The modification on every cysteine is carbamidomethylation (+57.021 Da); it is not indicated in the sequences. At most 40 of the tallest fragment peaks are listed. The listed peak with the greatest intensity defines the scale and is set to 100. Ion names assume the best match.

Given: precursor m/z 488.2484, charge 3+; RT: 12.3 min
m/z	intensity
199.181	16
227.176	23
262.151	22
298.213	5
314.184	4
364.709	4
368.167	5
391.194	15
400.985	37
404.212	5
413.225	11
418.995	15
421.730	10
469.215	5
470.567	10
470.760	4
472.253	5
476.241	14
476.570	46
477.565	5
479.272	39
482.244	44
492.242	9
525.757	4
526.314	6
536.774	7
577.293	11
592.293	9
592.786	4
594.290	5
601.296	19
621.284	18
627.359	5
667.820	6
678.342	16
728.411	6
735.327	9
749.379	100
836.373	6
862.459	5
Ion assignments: 262.151: y2, 314.184: b5++, 364.709: b6++, 368.167: y6++, 391.194: y3, 413.225: b3, 421.730: b7++, 469.215: y8++, 482.244: p-H2O+++, 492.242: y4, 525.757: y9++, 526.314: b4, 536.774: b9++, 592.293: b10-H2O++, 592.786: b10-NH3++, 594.290: y10++, 601.296: b10++, 621.284: y5, 627.359: b5, 667.820: y11++, 728.411: b6, 735.327: y6, 836.373: y7
Candidate: KFHLTTNETESR
P(correct): 0.99
Precursor error: +1.5 ppm | Share of listed intensity explained: 39% | Bonds covered: 10 of 11 | Precursor neutral mass: 1461.723 Da

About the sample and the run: The material is from Staphylococcus aureus. Proteins were subjected to digestion with trypsin. Run on LTQ Orbitrap, fragmented with CID.